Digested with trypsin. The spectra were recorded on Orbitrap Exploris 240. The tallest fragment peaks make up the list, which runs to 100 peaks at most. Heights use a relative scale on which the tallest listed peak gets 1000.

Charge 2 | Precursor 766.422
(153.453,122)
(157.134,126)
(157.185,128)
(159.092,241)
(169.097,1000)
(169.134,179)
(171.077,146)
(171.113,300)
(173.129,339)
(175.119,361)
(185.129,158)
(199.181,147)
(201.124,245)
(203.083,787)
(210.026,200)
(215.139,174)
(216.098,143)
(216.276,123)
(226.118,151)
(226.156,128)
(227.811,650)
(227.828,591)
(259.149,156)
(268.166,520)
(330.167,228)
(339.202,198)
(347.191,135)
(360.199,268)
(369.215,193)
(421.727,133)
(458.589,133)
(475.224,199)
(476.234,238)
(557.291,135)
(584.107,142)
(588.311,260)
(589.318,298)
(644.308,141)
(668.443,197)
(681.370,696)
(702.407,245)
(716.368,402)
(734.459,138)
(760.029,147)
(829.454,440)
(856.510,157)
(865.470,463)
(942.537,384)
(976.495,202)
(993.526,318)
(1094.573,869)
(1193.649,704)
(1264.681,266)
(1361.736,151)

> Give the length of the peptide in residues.
14 residues long.

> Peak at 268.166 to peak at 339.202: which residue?
Observed 71.036, residue mass 71.037, matched to alanine (A).

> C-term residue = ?
Lysine [K].

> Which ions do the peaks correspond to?
347.191 = y3 +AEK, 476.234 = y4 +E, 589.318 = y5 +L, 702.407 = y6 +L, 865.470 = y7 +Y, 993.526 = y8 +Q, 1094.573 = y9 +T, 1193.649 = y10 +V, 1264.681 = y11 +A, 1361.736 = y12 +P, 681.370 = y12++, 171.113 = b2 +VA, 268.166 = b3 +P, 339.202 = b4 +A, 330.167 = y3-NH3, 976.495 = y8-NH3, 588.311 = y10-H2O++, 369.215 = internal PAVT

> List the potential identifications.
{"VAPAVTQYLLEAEK": "99%"}

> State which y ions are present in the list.
y3, y4, y5, y6, y7, y8, y9, y10, y11 and y12.

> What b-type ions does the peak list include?
b2, b3 and b4.

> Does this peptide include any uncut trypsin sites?
No.